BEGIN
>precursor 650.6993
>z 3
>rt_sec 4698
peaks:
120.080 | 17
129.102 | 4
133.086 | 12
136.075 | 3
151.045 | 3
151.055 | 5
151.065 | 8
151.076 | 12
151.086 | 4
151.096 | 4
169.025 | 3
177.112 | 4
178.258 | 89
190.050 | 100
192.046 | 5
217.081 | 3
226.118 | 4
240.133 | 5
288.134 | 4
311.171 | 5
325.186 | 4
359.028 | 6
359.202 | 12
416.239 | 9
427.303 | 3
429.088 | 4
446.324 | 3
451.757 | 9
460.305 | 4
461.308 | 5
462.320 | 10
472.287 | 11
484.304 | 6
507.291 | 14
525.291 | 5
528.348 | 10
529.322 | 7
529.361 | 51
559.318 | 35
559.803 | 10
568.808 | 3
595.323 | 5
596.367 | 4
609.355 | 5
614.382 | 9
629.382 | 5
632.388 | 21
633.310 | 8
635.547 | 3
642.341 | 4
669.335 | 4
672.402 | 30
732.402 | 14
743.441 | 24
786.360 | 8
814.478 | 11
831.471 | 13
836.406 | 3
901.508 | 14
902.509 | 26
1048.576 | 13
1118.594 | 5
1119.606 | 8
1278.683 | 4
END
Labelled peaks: y3 +PRS at 359.202; y4 +L at 472.287; y5 +S at 559.318; y6 +L at 672.402; y7 +A at 743.441; y8 +A at 814.478; y9 +S at 901.508; y10 +F at 1048.576; y11 +A at 1119.606; b3 +APA at 240.133; b4 +A at 311.171; b6 +PV at 507.291; b8 +PQ at 732.402; b9 +V at 831.471; b10 +A at 902.509; b14 at 1278.683; b2-H2O at 151.086; b12-H2O at 1118.594; internal-VPQ at 325.186; Imm-F at 120.080
Likeliest peptide: APAAPVPQVAFSAALSLPRS, high
Molecular formula: C89H144N24O25; Theoretical neutral mass: 1949.0734 Da; Precursor error: +1.3 ppm; Matched intensity: 36%; Cleavages seen: 13 of 19; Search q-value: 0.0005; Taxon: Homo sapiens; Residues whose order the peaks leave open: A1-A3, P5-V6, P7-Q8, P18-S20

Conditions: Source species: Homo sapiens. Recorded for this sample: material: brain tumor tissue; clinical group: medulloblastoma; extract: HLA class II immunoprecipitation (Tü39 and L243). Keep in mind that nobody digested this sample with a protease before measuring it. Recorded with HCD fragmentation (instrument: Orbitrap Fusion Lumos).